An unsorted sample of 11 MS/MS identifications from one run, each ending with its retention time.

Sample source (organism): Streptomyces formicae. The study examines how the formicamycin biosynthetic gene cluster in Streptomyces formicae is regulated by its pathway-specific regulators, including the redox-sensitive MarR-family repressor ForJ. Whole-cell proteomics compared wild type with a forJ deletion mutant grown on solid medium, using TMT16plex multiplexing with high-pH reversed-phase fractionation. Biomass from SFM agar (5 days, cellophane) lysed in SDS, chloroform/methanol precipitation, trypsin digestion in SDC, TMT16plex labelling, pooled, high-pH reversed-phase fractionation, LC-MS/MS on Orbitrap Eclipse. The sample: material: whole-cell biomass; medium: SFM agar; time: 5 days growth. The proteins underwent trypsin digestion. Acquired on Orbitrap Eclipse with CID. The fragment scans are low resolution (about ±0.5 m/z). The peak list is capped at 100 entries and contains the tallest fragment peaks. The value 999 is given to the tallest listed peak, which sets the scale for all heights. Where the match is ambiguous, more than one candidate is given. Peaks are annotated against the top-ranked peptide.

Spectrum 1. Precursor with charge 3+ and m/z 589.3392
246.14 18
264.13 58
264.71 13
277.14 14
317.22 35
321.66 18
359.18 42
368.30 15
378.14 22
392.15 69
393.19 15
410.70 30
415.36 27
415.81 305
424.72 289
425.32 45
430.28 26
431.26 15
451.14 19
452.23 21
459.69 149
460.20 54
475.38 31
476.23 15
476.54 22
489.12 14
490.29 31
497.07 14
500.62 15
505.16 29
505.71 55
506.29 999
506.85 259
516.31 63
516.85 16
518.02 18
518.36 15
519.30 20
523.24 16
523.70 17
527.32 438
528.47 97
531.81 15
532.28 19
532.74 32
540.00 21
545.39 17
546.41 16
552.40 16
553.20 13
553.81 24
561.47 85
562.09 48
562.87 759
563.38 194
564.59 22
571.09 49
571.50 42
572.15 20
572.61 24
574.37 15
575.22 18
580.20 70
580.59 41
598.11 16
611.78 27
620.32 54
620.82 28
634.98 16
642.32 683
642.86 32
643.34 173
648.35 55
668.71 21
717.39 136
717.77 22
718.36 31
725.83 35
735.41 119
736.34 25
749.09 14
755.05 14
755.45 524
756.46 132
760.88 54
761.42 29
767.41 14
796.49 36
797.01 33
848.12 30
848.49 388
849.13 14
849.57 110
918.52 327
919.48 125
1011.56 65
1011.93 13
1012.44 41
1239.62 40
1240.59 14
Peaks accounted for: 317.22 [y3+ +AAR]; 430.28 [y4+ +L]; 527.32 [y5+ +P]; 264.13 [y5++]; 642.32 [y6+ +D]; 755.45 [y7+ +L]; 918.52 [y8+ +Y]; 459.69 [y8++]; 516.31 [y9++ +L]; 519.30 [b2+ +[TMTpro]-TL]; 648.35 [b3+ +E]; 735.41 [b4+ +S]; 848.49 [b5+ +L]; 424.72 [b5++]; 1011.56 [b6+ +Y]; 506.29 [b6++]; 562.87 [b7++ +L]; 1239.62 [b8+ +D]; 760.88 [b11++ +PLA]; 796.49 [b12++ +A]; 717.39 [b4-H2O+]; 528.47 [y5+ isotope]; 736.34 [b4+ isotope]; 756.46 [y7+ isotope]; 919.48 [y8+ isotope]; 1240.59 [b8+ isotope]
Matches:
1. [TMTpro]-TLESLYLDPLAAR | 0.99
tR = 92.3 min

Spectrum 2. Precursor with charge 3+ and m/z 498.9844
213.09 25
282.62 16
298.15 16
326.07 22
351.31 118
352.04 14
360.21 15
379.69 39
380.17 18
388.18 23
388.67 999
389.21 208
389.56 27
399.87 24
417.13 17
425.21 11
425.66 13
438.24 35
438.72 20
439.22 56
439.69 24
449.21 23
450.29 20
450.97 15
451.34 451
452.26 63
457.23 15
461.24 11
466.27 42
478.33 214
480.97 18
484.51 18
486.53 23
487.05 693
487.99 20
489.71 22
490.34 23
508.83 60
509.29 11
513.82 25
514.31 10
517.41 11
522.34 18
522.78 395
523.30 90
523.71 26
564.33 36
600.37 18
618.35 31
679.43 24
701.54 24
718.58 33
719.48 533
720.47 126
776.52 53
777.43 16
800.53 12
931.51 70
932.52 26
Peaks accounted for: 451.34 [y1+ +K[TMTpro]]; 564.33 [y2+ +I]; 679.43 [y3+ +D]; 776.52 [y4+ +P]; 388.67 [y4++]; 439.22 [y5++ +T]; 489.71 [y6++ +T]; 618.35 [b3+ +[TMTpro]-VLT]; 719.48 [b4+ +T]; 931.51 [b6+ +PD]; 466.27 [b6++]; 522.78 [b7++ +I]; 701.54 [b4-H2O+]; 351.31 [b4-H2O++]; 399.87 [b5-H2O++]; 513.82 [b7-H2O++]; 452.26 [y1+ isotope]; 720.47 [b4+ isotope]; 777.43 [y4+ isotope]; 932.52 [b6+ isotope]
Matches:
1. [TMTpro]-VLTTPDIK[TMTpro] | 0.99
tR = 71.5 min

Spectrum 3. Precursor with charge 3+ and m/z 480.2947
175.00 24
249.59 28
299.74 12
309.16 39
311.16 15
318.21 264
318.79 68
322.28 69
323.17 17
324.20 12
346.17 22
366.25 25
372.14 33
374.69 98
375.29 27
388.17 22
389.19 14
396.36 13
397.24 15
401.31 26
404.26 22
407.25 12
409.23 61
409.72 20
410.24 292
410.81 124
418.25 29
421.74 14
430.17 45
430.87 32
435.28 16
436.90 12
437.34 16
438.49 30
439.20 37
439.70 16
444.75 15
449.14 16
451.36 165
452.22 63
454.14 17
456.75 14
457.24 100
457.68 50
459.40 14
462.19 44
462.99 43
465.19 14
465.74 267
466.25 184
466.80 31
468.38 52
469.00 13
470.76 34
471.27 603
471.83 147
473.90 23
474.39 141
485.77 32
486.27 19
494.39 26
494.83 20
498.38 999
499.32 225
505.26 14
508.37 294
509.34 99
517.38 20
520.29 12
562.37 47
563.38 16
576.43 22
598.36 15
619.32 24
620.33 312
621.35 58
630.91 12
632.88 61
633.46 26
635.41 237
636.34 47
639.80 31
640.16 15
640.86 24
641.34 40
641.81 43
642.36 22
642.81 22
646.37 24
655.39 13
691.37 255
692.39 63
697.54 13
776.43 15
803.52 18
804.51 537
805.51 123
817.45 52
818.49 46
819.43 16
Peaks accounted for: 401.31 [y3+ +LLR]; 498.38 [y4+ +P]; 635.41 [y5+ +H]; 318.21 [y5++]; 374.69 [y6++ +L]; 410.24 [y7++ +A]; 620.33 [b3+ +[TMTpro]-TVD]; 691.37 [b4+ +A]; 804.51 [b5+ +L]; 471.27 [b6++ +H]; 576.43 [b8++ +PL]; 632.88 [b9++ +L]; 508.37 [y9-H2O++]; 474.39 [precursor-H2O+++]; 499.32 [y4+ isotope]; 621.35 [b3+ isotope]; 636.34 [y5+ isotope]; 692.39 [b4+ isotope]; 805.51 [b5+ isotope]
Matches:
1. [TMTpro]-TVDALHPLLR | 0.99
tR = 67.4 min

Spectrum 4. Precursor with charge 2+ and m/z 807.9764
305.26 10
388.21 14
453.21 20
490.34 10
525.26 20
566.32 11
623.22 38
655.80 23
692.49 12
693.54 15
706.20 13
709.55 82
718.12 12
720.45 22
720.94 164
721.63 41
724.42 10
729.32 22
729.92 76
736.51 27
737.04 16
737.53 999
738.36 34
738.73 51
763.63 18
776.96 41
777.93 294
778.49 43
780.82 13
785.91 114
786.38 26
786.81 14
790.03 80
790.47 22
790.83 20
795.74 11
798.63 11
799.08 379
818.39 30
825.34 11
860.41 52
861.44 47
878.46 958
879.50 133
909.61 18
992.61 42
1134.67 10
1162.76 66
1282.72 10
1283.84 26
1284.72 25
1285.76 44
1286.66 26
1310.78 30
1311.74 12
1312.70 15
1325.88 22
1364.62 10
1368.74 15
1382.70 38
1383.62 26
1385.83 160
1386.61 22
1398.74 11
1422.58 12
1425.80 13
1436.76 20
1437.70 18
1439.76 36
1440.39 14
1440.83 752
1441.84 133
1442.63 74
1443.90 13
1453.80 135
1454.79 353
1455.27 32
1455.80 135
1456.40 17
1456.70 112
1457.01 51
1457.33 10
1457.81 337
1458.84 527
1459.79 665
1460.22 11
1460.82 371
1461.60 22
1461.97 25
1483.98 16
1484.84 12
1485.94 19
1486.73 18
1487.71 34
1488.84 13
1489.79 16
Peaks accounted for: 453.21 [y3+ +YDR]; 623.22 [y5+ +GI]; 878.46 [y8+ +PGT]; 737.53 [b1+ +[TMTpro]-K[TMTpro]]; 992.61 [b4+ +PGT]; 1162.76 [b6+ +GI]; 1325.88 [b7+ +Y]; 1440.83 [b8+ +D]; 720.94 [b8++]; 860.41 [y8-H2O+]; 709.55 [a1+]; 799.08 [precursor-H2O++]; 738.36 [b1+ isotope]; 879.50 [y8+ isotope]; 1441.84 [b8+ isotope]
Matches:
1. [TMTpro]-K[TMTpro]PGTGIYDR | 0.99
tR = 48.4 min

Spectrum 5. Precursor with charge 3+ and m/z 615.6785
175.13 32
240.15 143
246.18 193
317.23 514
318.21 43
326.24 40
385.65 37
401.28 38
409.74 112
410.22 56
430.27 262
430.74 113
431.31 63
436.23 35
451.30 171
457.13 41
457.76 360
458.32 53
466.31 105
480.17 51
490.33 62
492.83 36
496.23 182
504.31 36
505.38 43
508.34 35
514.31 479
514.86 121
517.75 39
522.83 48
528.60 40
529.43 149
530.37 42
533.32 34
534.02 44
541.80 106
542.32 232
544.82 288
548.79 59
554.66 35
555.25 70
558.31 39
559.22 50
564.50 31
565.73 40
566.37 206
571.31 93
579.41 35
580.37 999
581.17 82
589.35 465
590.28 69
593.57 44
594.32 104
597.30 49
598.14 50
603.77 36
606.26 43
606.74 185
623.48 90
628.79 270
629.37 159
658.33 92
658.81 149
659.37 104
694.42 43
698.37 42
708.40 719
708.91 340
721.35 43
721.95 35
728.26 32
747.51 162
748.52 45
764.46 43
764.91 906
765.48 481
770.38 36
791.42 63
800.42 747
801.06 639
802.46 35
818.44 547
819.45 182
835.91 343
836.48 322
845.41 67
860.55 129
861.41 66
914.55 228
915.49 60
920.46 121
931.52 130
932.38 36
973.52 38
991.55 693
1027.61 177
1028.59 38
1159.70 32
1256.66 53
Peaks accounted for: 175.13 [y1+ +R]; 246.18 [y2+ +A]; 317.23 [y3+ +A]; 430.27 [y4+ +L]; 529.43 [y5+ +V]; 658.33 [y6+ +E]; 818.44 [y7+ +C[Carbamidomethyl]]; 409.74 [y7++]; 931.52 [y8+ +I]; 466.31 [y8++]; 522.83 [y9++ +L]; 1159.70 [y10+ +D]; 580.37 [y10++]; 1256.66 [y11+ +P]; 628.79 [y11++]; 490.33 [b2+ +[TMTpro]-GQ]; 589.35 [b3+ +V]; 914.55 [b6+ +PDL]; 1027.61 [b7+ +I]; 514.31 [b7++]; 594.32 [b8++ +C[Carbamidomethyl]]; 658.81 [b9++ +E]; 708.40 [b10++ +V]; 764.91 [b11++ +L]; 800.42 [b12++ +A]; 835.91 [b13++ +A]; 571.31 [b3-H2O+ or y10-H2O++]; 530.37 [y5+ isotope]; 590.28 [b3+ isotope]; 819.45 [y7+ isotope]; 915.49 [b6+ isotope]; 932.38 [y8+ isotope]; 1028.59 [b7+ isotope]
Matches:
1. [TMTpro]-GQVPDLIC[Carbamidomethyl]EVLAAR | 0.99
tR = 100.1 min

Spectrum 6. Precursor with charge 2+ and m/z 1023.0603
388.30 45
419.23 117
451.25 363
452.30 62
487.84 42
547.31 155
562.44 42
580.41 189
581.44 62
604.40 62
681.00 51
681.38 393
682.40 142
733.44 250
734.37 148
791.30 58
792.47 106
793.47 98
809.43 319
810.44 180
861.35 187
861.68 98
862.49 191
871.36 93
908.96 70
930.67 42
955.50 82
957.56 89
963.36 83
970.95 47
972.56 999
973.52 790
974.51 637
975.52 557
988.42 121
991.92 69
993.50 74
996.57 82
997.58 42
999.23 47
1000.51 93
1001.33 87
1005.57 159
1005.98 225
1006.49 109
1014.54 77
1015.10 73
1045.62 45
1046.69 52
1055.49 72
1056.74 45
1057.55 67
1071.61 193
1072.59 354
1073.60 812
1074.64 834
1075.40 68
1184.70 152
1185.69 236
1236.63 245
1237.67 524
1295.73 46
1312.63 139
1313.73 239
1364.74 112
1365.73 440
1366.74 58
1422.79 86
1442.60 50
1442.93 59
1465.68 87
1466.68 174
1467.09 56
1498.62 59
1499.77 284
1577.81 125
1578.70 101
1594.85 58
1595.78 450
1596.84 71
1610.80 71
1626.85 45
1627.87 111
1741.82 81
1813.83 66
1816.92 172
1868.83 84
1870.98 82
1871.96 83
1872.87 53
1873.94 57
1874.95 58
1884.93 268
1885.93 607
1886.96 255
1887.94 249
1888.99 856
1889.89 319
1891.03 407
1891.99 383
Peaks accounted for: 451.25 [y1+ +K[TMTpro]]; 580.41 [y2+ +E]; 681.38 [y3+ +T]; 809.43 [y4+ +Q]; 972.56 [y5+ +Y]; 1071.61 [y6+ +V]; 1184.70 [y7+ +L]; 1312.63 [y8+ +Q]; 1626.85 [y11+ +QGE]; 419.23 [b1+ +[TMTpro]-N]; 547.31 [b2+ +Q]; 604.40 [b3+ +G]; 733.44 [b4+ +E]; 861.35 [b5+ +Q]; 1073.60 [b7+ +LV]; 1236.63 [b8+ +Y]; 1364.74 [b9+ +Q]; 1465.68 [b10+ +T]; 1594.85 [b11+ +E]; 562.44 [y2-H2O+]; 792.47 [y4-NH3+]; 955.50 [y5-NH3+]; 1295.73 [y8-NH3+]; 957.56 [b6-NH3+]; 1055.49 [b7-H2O+]; 1577.81 [b11-NH3+]; 1045.62 [a7+]; 452.30 [y1+ isotope]; 581.44 [y2+ isotope]; 682.40 [y3+ isotope]; 734.37 [b4+ isotope]; 810.44 [y4+ isotope]; 973.52 [y5+ isotope]; 1578.70 [b11-NH3+ isotope]
Matches:
1. [TMTpro]-NQGEQLVYQTEK[TMTpro] | 0.99
tR = 58.8 min

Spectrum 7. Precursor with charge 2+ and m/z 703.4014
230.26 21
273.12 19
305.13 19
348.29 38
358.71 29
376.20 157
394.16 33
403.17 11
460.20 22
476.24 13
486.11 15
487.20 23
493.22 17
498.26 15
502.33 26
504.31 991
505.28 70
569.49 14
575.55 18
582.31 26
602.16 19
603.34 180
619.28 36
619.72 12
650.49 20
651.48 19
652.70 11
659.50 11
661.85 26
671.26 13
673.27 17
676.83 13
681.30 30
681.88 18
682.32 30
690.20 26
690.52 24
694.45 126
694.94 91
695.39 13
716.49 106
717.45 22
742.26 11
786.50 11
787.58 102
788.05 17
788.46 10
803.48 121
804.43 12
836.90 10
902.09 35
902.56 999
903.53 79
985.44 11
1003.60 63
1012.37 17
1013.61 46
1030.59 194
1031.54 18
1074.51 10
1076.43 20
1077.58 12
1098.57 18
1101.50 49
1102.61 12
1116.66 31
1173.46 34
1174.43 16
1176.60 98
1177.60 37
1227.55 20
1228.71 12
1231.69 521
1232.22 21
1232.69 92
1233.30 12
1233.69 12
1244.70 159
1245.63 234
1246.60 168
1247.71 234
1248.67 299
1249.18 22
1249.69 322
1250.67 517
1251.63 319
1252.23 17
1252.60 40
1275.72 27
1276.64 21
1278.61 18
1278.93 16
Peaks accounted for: 619.28 [y5+]; 803.48 [y7+ +LA]; 902.56 [y8+ +V]; 1030.59 [y9+ +Q]; 376.20 [b1+ +[TMTpro]-A]; 603.34 [b3+ +QV]; 716.49 [b4+ +L]; 787.58 [b5+ +A]; 1003.60 [b7+ +DT]; 1116.66 [b8+ +L]; 1231.69 [b9+ +D]; 1013.61 [y9-NH3+]; 348.29 [a1+]; 504.31 [y4+ or b2+]; 694.45 [precursor-H2O++]; 717.45 [b4+ isotope]; 804.43 [y7+ isotope]; 903.53 [y8+ isotope]; 1031.54 [y9+ isotope]
Matches:
1. [TMTpro]-AQVLADTLDR | 0.99
tR = 69.4 min

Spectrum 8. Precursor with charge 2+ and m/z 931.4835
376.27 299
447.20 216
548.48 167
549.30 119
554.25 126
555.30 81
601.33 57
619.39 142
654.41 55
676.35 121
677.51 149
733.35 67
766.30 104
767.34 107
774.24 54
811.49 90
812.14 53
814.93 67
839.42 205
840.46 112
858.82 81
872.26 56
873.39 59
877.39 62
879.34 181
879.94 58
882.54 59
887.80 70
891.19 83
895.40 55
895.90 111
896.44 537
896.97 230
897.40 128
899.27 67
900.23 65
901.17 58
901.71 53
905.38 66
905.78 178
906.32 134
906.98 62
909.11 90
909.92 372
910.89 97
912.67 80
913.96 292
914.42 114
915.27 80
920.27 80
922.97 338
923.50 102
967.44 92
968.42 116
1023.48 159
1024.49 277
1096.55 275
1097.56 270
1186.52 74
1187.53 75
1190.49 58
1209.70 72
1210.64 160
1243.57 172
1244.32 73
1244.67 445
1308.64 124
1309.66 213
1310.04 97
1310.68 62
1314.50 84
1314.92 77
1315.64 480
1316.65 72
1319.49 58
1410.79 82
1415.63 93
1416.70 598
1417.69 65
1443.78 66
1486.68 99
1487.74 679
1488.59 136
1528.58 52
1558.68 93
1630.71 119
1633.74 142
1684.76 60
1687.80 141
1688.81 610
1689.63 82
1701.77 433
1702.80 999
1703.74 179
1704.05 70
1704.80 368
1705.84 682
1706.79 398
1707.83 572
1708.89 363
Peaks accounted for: 554.25 [y4+]; 766.30 [y6+ +IV]; 895.40 [y7+ +E]; 1023.48 [y9+ +GA]; 1186.52 [y10+ +Y]; 1243.57 [y11+ +G]; 1314.50 [y12+ +A]; 1415.63 [y13+ +T]; 1486.68 [y14+ +A]; 376.27 [b1+ +[TMTpro]-A]; 447.20 [b2+ +A]; 619.39 [b4+ +TA]; 676.35 [b5+ +G]; 839.42 [b6+ +Y]; 896.44 [b7+ +G]; 967.44 [b8+ +A]; 1096.55 [b9+ +E]; 1209.70 [b10+ +I]; 1308.64 [b11+ +V]; 1687.80 [b14+ +TYD]; 877.39 [y7-H2O+]; 601.33 [b4-H2O+]; 811.49 [a6+]; 840.46 [b6+ isotope]
Matches:
1. [TMTpro]-AATAGYGAEIVTYDR | 0.99
tR = 64.7 min

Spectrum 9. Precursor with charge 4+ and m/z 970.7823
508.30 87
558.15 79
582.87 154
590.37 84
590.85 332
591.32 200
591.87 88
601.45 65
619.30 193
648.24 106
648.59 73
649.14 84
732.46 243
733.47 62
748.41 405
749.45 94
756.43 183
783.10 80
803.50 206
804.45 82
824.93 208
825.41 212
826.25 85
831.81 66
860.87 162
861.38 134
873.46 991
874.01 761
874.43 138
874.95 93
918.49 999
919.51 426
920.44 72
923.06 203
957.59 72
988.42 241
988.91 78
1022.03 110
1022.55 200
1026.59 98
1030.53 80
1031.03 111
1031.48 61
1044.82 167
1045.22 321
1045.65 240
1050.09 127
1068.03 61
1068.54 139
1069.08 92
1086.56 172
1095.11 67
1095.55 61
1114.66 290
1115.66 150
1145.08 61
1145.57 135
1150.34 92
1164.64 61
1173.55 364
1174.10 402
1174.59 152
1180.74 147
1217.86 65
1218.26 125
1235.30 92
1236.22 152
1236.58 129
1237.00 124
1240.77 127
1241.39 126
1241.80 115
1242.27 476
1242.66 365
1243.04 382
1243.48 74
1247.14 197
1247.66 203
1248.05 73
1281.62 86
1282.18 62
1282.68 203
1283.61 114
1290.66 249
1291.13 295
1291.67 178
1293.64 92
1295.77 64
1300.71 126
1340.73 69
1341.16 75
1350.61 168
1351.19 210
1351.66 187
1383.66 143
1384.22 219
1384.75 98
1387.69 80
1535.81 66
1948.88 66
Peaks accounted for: 748.41 [y4+]; 1180.74 [y5+ +K[TMTpro]]; 590.85 [y5++]; 1295.77 [y6+ +D]; 648.59 [y6++]; 756.43 [y8++ +TD]; 873.46 [y10++ +PH]; 1030.53 [y12++ +QW]; 1145.08 [y14++ +TQ]; 1174.10 [y15++ +G]; 783.10 [y15+++]; 1247.66 [y16++ +F]; 831.81 [y16+++]; 1290.66 [y17++ +S]; 1384.22 [y19++ +SV]; 923.06 [y19+++]; 988.42 [y21+++ +PV]; 1026.59 [y22+++ +D]; 619.30 [b3+ +[TMTpro]-QSV]; 732.46 [b4+ +I]; 803.50 [b5+ +A]; 918.49 [b6+ +D]; 1114.66 [b8+ +PV]; 1300.71 [b10+ +SV]; 1387.69 [b11+ +S]; 1068.54 [b17++]; 1293.64 [b21++]; 1350.61 [b22++ +D]; 1045.22 [b23+++ +K[TMTpro]]; 1164.64 [y15-H2O++]; 733.47 [b4+ isotope]; 749.45 [y4+ isotope]; 804.45 [b5+ isotope]; 919.51 [b6+ isotope]; 1115.66 [b8+ isotope]
Matches:
1. [TMTpro]-QSVIADPVSVSFGTQQWPHTDDK[TMTpro]PVTK[TMTpro] | 0.99
tR = 78.7 min

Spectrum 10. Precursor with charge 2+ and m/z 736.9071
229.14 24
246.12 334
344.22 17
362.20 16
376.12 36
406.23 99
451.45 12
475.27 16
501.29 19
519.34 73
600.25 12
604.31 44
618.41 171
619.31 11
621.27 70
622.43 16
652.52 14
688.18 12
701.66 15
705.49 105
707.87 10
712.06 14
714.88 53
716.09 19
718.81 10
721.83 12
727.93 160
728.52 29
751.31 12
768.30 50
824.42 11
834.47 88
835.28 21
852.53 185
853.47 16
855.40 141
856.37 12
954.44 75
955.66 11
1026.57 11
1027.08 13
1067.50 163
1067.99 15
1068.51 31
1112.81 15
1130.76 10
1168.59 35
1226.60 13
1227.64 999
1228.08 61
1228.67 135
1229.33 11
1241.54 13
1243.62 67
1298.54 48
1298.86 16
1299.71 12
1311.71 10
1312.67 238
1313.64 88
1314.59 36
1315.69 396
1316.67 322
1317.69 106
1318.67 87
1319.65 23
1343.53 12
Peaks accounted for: 246.12 [y2+ +AR]; 621.27 [y5+ +PYD]; 768.30 [y6+ +F]; 855.40 [y7+ +S]; 954.44 [y8+ +V]; 1067.50 [y9+ +L]; 406.23 [b1+ +[TMTpro]-T]; 519.34 [b2+ +L]; 618.41 [b3+ +V]; 705.49 [b4+ +S]; 852.53 [b5+ +F]; 1227.64 [b8+ +PYD]; 1298.54 [b9+ +A]; 229.14 [y2-NH3+]; 604.31 [y5-NH3+]; 834.47 [b5-H2O+]; 727.93 [precursor-H2O++]; 619.31 [b3+ isotope]; 622.43 [y5+ isotope]; 835.28 [b5-H2O+ isotope]; 853.47 [b5+ isotope]; 856.37 [y7+ isotope]
Matches:
1. [TMTpro]-TLVSFPYDAR | 0.99
tR = 76.3 min

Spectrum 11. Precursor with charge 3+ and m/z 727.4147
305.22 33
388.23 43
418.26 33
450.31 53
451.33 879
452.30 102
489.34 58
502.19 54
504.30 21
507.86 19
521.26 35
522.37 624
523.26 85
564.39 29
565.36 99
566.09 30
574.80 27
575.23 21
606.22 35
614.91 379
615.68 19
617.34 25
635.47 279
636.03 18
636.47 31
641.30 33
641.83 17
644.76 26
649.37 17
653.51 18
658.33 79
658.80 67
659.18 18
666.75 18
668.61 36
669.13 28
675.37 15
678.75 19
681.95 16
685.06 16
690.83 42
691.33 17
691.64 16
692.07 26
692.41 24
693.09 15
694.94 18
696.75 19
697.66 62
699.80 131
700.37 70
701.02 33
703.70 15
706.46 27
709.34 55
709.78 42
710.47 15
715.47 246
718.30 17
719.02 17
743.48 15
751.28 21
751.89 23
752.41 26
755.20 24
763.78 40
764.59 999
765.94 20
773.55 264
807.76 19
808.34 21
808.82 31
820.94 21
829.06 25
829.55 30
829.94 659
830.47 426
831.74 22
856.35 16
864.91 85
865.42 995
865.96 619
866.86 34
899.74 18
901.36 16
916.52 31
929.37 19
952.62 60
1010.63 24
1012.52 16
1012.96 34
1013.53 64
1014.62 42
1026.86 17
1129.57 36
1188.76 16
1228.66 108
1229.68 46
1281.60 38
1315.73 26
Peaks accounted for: 451.33 [y1+ +K[TMTpro]]; 522.37 [y2+ +A]; 635.47 [y3+ +L]; 764.59 [y4+ +E]; 952.62 [y6+ +ST]; 418.26 [b1+ +[TMTpro]-I]; 489.34 [b2+ +A]; 1129.57 [b8+]; 565.36 [b8++]; 1228.66 [b9+ +V]; 614.91 [b9++]; 1315.73 [b10+ +S]; 658.33 [b10++]; 773.55 [b12++ +TE]; 829.94 [b13++ +L]; 865.96 [b14++ +A]; 699.80 [b11-H2O++]; 452.30 [y1+ isotope]; 523.26 [y2+ isotope]; 1229.68 [b9+ isotope]
Matches:
1. [TMTpro]-IAPLEDADVSTELAK[TMTpro] | 0.95
tR = 82.2 min